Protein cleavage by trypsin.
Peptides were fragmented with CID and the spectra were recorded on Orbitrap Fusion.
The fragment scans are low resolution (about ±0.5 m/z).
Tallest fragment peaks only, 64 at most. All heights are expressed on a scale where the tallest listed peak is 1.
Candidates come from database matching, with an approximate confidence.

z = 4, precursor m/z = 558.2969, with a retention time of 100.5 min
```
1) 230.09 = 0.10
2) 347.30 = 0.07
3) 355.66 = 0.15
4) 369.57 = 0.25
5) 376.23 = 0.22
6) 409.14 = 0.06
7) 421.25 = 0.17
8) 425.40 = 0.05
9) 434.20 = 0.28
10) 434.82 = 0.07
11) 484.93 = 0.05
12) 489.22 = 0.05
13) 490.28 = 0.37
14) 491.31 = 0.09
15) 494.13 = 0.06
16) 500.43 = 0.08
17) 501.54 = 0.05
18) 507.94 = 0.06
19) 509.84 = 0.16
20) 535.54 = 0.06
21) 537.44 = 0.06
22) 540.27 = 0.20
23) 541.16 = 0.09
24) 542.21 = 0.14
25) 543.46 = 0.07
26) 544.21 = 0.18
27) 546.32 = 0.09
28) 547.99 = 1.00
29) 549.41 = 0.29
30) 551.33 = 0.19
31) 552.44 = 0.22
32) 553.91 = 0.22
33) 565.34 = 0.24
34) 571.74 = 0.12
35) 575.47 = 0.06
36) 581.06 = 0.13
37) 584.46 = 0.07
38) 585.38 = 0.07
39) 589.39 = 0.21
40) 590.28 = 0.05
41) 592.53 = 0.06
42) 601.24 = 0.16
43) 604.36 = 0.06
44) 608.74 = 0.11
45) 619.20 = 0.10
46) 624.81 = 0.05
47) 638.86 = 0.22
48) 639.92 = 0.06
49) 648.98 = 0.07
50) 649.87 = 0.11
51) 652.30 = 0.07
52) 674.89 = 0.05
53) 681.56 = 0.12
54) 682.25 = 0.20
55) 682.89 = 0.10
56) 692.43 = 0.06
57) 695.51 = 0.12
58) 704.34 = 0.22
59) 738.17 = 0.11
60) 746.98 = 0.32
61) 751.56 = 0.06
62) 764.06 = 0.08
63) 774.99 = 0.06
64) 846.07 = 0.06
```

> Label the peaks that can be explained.
y1 +K[TMT6plex] at 376.23; y2 +N at 490.28; y3 +V at 589.39; y4 +D at 704.34; y5++ +H at 421.25; y7++ +FI at 551.33; y8++ +D at 608.74; y9++ +F at 682.25; y10++ +E at 746.98; b6++ at 434.20; b7++ +F at 507.94; b8++ +D at 565.34; b10++ +FI at 695.51; b11++ +H at 764.06; b12+++ +D at 547.99; b3 or y11+++ at 544.21; b4 or y13+++ at 601.24; b9++ or y14+++ at 638.86; p-H2O++++ at 553.91; y2 13C at 491.31; y3 13C at 590.28

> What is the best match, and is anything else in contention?
[TMT6plex]-SLNGHEFDFIHDVNK[TMT6plex], near certain

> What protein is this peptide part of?
Lactadherin (MFGE8, Q08431), residues 163 to 177.